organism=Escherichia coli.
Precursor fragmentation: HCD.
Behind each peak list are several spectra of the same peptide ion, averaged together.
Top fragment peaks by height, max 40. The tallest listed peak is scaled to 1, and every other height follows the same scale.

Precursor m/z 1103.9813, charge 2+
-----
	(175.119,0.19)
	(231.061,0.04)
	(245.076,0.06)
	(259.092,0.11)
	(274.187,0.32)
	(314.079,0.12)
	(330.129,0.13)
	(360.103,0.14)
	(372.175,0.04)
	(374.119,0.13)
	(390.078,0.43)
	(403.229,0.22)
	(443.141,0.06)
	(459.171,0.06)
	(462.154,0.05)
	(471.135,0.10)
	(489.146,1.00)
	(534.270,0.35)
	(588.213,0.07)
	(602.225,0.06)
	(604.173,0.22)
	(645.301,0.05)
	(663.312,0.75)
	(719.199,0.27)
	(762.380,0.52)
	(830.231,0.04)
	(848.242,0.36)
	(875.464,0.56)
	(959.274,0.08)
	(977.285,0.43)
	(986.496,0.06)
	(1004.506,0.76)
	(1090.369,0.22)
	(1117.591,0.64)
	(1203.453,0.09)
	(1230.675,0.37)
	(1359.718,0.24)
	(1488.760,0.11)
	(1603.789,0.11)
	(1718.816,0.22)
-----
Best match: C[Pyro-carbamidomethyl]DMVDDEELLELVEMEVR (99%)
PTMs: cyclised carbamidomethylation on C1 | Explained intensity: 96% | Bonds covered: 15 of 17
Peak identities:
| m/z | ion |
|---|---|
| 175.119 | y1 |
| 274.187 | y2 |
| 403.229 | y3 |
| 534.270 | y4 |
| 663.312 | y5 |
| 762.380 | y6 |
| 875.464 | y7 |
| 1004.506 | y8 |
| 1117.591 | y9 |
| 1230.675 | y10 |
| 1359.718 | y11 |
| 1488.760 | y12 |
| 1603.789 | y13 |
| 1718.816 | y14 |
| 390.078 | b3 |
| 489.146 | b4 |
| 604.173 | b5 |
| 719.199 | b6 |
| 848.242 | b7 |
| 977.285 | b8 |
| 1090.369 | b9 |
| 1203.453 | b10 |
| 645.301 | y5-H2O |
| 986.496 | y8-H2O |
| 471.135 | b4-H2O |
| 830.231 | b7-H2O |
| 959.274 | b8-H2O |
| 231.061 | internal-DD |
| 245.076 | internal-DE |
| 259.092 | internal-EE |
| 330.129 | internal-VDD |
| 360.103 | internal-DDE |
| 372.175 | internal-EEL |
| 374.119 | internal-DEE |
| 459.171 | internal-VDDE |